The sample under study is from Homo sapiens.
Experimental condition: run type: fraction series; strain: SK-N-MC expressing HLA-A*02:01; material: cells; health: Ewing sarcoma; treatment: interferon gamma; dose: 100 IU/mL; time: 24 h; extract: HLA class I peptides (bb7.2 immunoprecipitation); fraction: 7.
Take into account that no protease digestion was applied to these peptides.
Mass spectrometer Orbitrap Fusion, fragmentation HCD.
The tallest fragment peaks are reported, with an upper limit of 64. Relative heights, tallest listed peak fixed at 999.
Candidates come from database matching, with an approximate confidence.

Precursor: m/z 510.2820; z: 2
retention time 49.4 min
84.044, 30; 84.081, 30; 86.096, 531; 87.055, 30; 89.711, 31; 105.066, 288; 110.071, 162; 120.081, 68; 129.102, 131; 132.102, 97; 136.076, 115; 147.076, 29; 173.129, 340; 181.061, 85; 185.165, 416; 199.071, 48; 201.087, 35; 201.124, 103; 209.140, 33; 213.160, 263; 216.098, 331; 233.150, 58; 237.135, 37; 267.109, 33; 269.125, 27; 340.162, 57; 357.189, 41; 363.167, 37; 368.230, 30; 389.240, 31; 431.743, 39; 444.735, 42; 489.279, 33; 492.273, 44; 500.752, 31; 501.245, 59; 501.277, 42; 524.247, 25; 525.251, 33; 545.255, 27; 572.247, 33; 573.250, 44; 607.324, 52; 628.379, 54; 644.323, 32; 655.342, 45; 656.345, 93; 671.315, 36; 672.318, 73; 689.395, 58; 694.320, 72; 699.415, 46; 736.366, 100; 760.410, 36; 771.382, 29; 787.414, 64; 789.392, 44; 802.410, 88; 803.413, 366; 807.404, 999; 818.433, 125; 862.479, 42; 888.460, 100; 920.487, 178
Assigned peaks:
y1	132.102
y2	233.150
y5	607.324
y6	736.366
y7	807.404
y8	920.487
b2	213.160
b7	787.414
b8	888.460
b8^2+	444.735
y7-H2O	789.392
a2	185.165
prec-H2O^2+	501.277
int(AE)	201.087
int(AER)	357.189
immonium E-H2O	84.044
immonium L/I	86.096
Peptide call: VLAERMSTI [secure, 99%]
Monoisotopic mass: 1018.5481 Da
Precursor error: +1.3 ppm
Explained intensity: 46%
Protein: Nesprin-1 (SYNE1, Q8NF91)
Protein's organism: Homo sapiens
Observed mass: 1018.549 Da